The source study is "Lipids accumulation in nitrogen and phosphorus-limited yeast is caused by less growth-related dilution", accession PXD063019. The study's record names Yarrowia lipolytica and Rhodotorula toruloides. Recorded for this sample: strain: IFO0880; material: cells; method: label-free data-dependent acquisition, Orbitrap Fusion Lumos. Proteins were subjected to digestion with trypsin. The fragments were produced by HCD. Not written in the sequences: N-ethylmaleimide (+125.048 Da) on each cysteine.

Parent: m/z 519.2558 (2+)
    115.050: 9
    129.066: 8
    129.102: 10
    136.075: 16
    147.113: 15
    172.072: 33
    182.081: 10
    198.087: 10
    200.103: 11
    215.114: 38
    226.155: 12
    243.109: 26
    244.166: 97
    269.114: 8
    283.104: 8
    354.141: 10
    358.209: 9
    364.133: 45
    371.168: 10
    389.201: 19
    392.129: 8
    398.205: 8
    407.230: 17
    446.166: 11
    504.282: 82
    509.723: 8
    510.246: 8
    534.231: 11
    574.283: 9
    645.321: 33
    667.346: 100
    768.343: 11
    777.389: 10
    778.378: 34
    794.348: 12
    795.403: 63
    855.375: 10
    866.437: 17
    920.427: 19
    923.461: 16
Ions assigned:
b2 115.050
int(GA) 129.066
y1-H2O 129.102
Imm-Y 136.075
y1 147.113
b3 172.072
int(AQ) 200.103
a4 215.114
y2-H2O 226.155
b4 243.109
y2 244.166
b5-NH3 354.141
b5 371.168
y6^2 398.205
y3 407.230
y4 504.282
prec-H2O^2 510.246
b6 534.231
y5 667.346
y6-NH3 778.378
b8 794.348
y6 795.403
y7 866.437
y8 923.461
Interpretation: GGGAQYPYPK
Confidence in the match: 99%
PTMs: none
Intensity explained: 74%
Cleavages seen: 8 of 9
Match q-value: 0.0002
Observed mass: 1036.497 Da